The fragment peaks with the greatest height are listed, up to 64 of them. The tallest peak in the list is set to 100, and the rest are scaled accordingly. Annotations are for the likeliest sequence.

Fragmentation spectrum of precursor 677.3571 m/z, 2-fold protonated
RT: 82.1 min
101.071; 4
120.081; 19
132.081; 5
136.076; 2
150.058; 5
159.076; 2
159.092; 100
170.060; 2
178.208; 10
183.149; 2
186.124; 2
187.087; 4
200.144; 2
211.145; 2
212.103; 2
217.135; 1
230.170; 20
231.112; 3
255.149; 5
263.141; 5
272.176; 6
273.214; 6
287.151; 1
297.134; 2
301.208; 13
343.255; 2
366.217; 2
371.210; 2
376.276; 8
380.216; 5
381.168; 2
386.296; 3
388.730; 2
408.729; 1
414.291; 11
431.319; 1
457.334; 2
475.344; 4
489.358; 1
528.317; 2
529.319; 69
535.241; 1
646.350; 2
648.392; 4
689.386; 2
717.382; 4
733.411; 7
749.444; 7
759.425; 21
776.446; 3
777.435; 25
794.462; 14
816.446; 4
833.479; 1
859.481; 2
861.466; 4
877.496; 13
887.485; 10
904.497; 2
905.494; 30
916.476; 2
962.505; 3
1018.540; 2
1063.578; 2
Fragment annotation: 159.092 is W immonium, 529.319 is b3, 905.494 is b6, 777.435 is b5, 759.425 is b5-18, 230.170 is intact tag, 120.081 is F immonium, 877.496 is a6, 301.208 is b1, 414.291 is b2, 887.485 is b6-18, 749.444 is a5, 273.214 is a1, 150.058 is y1, 263.141 is y2, 101.071 is Q immonium, 386.296 is a2
Top hit: [TMT6plex]-ALDFTQWLM 99%
PTMs: a TMT 6/10/11-plex tag on the N-terminus
Molecular formula: C61[13C]4H97N12[15N]O16S
Calculated mass: 1352.7001 Da
Share of listed intensity explained: 71%
Cleavages seen: 7 of 8
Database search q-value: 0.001
From protein: Sarcoplasmic/endoplasmic reticulum calcium ATPase 1 (Atp2a1, Q8R429)
Species: Mus musculus

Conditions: The sample under study is from Mus musculus. Recorded for this sample: run type: fraction series; material: soleus muscle. The proteins had been digested by trypsin. The instrument in this experiment was LTQ Orbitrap Elite; ions were fragmented by HCD.